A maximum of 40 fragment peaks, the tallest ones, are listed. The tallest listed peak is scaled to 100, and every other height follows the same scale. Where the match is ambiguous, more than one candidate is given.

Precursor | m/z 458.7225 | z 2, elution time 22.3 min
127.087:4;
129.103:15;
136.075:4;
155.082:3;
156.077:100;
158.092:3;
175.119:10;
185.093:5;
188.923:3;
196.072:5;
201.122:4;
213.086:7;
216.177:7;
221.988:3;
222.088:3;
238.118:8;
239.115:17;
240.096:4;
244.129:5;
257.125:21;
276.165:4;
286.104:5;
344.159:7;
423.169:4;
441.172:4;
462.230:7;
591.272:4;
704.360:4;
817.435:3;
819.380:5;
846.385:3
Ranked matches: {"PDIEGETR": "99%"}
Matched intensity: 17%; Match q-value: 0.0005; Residues whose order the peaks leave open: G5-E6
Explained peaks: 158.092 [y1-NH3], 175.119 [y1], 185.093 [a2], 213.086 [b2], 276.165 [y2], 462.230 [y4], 591.272 [y5], 704.360 [y6], 819.380 [y7]

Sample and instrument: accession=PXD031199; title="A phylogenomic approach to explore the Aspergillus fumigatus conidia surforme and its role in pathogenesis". Conditions of this sample: material: conidial surface peptides (trypsin shaving); medium: potato dextrose agar. enzyme=trypsin. Acquisition instrument: Q Exactive HF.